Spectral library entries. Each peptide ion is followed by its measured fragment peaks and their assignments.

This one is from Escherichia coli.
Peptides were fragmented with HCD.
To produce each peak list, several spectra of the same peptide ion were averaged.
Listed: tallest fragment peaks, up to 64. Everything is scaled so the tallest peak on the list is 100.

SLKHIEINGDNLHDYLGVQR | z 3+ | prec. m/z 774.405
1. 173.130 = 28% = a2
2. 175.091 = 13%
3. 175.120 = 30% = y1
4. 201.125 = 8% = b2
5. 203.086 = 10%
6. 223.157 = 29%
7. 231.126 = 46%
8. 253.095 = 9% = internal HD
9. 303.179 = 13% = y2
10. 314.173 = 9%
11. 336.168 = 12%
12. 362.184 = 10% = internal HIE-H2O
13. 380.196 = 23% = internal HIE
14. 421.259 = 8%
15. 448.270 = 67% = b4-H2O
16. 449.258 = 44% = b4-NH3
17. 459.271 = 43% = y4
18. 466.280 = 16% = b4
19. 494.258 = 56% = y8++
20. 550.798 = 8% = y9++
21. 551.372 = 8% = a5
22. 572.357 = 26% = y5
23. 579.366 = 31% = b5
24. 596.279 = 10%
25. 607.821 = 21% = y10++
26. 611.319 = 13% = b11++
27. 665.005 = 63% = y17+++
28. 693.845 = 15% = y12++
29. 707.704 = 29% = y18+++
30. 708.389 = 26%
31. 709.404 = 11%
32. 710.378 = 13%
33. 735.420 = 66% = y6
34. 742.356 = 9% = y13-NH3++
35. 750.868 = 28% = y13++
36. 760.382 = 9%
37. 768.404 = 17% = precursor-H2O+++
38. 768.738 = 30% = precursor-NH3+++
39. 793.904 = 15% = b14++
40. 807.407 = 28% = y14++
41. 821.492 = 10% = b7
42. 838.434 = 8%
43. 850.447 = 100% = y7
44. 851.977 = 10%
45. 862.926 = 21% = y15-H2O++
46. 863.426 = 27% = y15-NH3++
47. 871.932 = 62% = y15++
48. 875.433 = 8% = b15++
49. 916.000 = 16%
50. 919.961 = 14% = y16-NH3++
51. 928.475 = 67% = y16++
52. 987.507 = 80% = y8
53. 988.992 = 13%
54. 994.982 = 11%
55. 997.006 = 74% = y17++
56. 1061.027 = 15%
57. 1100.589 = 11% = y9
58. 1107.586 = 12% = b10
59. 1214.634 = 13% = y10
60. 1221.628 = 13% = b11
61. 1334.715 = 19% = b12
62. 1386.684 = 11% = y12
63. 1500.728 = 13% = y13
64. 1742.855 = 9% = y15
Probability correct: 0.99

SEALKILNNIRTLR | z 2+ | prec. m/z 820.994
1. 120.081 = 12%
2. 129.102 = 90%
3. 130.086 = 9%
4. 136.076 = 24%
5. 141.102 = 8%
6. 147.113 = 16%
7. 157.133 = 11%
8. 159.091 = 11%
9. 159.112 = 8%
10. 169.097 = 11%
11. 173.129 = 19%
12. 175.119 = 57% = y1
13. 185.129 = 17%
14. 185.165 = 11%
15. 186.124 = 20%
16. 201.124 = 20%
17. 212.103 = 21%
18. 213.160 = 10%
19. 217.082 = 15% = b2
20. 226.119 = 8%
21. 229.118 = 10%
22. 272.160 = 9%
23. 274.188 = 9%
24. 288.119 = 46% = b3
25. 298.213 = 25%
26. 333.192 = 12%
27. 389.252 = 8% = y3
28. 397.282 = 13%
29. 401.203 = 13% = b4
30. 404.230 = 9%
31. 501.279 = 12%
32. 599.369 = 8%
33. 620.896 = 8% = y10++
34. 642.384 = 16% = b6
35. 699.408 = 22%
36. 712.958 = 40% = y12++
37. 729.371 = 11%
38. 755.462 = 9% = b7
39. 785.768 = 8%
40. 786.389 = 32%
41. 790.979 = 8%
42. 798.986 = 15%
43. 803.966 = 8%
44. 811.995 = 18% = precursor-H2O++
45. 812.484 = 100% = precursor-NH3++
46. 869.501 = 13%
47. 889.477 = 7%
48. 901.423 = 12%
49. 916.943 = 7%
50. 960.458 = 11%
51. 982.583 = 21% = y8-NH3
52. 999.608 = 10% = y8
53. 1002.467 = 15%
54. 1025.979 = 13%
55. 1073.505 = 17%
56. 1083.000 = 10%
57. 1095.668 = 20% = y9-NH3
58. 1112.695 = 9% = y9
59. 1131.526 = 10%
60. 1144.541 = 23%
61. 1223.747 = 7%
62. 1243.614 = 19%
63. 1327.650 = 7%
64. 1466.872 = 14% = b13
Probability correct: 0.99

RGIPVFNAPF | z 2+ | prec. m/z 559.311
1. 79.708 = 4%
2. 86.097 = 24% = imm(L/I)
3. 87.056 = 8% = imm(N)
4. 101.071 = 5%
5. 110.072 = 15%
6. 120.081 = 34% = imm(F)
7. 124.493 = 5%
8. 124.502 = 5%
9. 124.514 = 10%
10. 124.522 = 12%
11. 124.531 = 13%
12. 124.541 = 18%
13. 124.551 = 14%
14. 124.561 = 13%
15. 129.102 = 6%
16. 130.086 = 3%
17. 136.076 = 10%
18. 141.102 = 3% = internal AP-CO
19. 147.113 = 5%
20. 158.093 = 3%
21. 166.086 = 2% = y1
22. 169.097 = 4% = internal AP
23. 197.128 = 3% = internal PV
24. 217.133 = 2%
25. 262.118 = 8% = internal FN
26. 263.139 = 100% = y2
27. 288.134 = 4%
28. 299.219 = 5% = a3
29. 301.783 = 18%
30. 327.214 = 9% = b3
31. 334.176 = 4% = y3
32. 495.340 = 7% = a5
33. 523.334 = 24% = b5
34. 642.409 = 5% = a6
35. 670.403 = 13% = b6
36. 756.451 = 8% = a7
37. 767.421 = 4% = b7-NH3
38. 784.446 = 23% = b7
39. 810.461 = 4%
40. 827.488 = 52% = a8
41. 838.455 = 3% = b8-NH3
42. 855.483 = 16% = b8
Probability correct: 0.99

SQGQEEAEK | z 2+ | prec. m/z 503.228
1. 129.101 = 4% = y1-H2O
2. 130.085 = 3% = y1-NH3
3. 147.111 = 9% = y1
4. 178.305 = 9%
5. 178.325 = 10%
6. 181.059 = 16%
7. 199.070 = 6% = b2-NH3
8. 216.095 = 34% = b2
9. 258.142 = 5% = y2-H2O
10. 273.118 = 4% = b3
11. 276.152 = 5% = y2
12. 289.160 = 4%
13. 347.189 = 11% = y3
14. 450.703 = 9% = y8-H2O++
15. 468.187 = 8%
16. 471.194 = 5%
17. 476.230 = 10% = y4
18. 476.700 = 10%
19. 605.273 = 13% = y5
20. 733.334 = 5% = y6
21. 790.349 = 100% = y7
22. 901.380 = 14% = y8-NH3
Probability correct: 0.99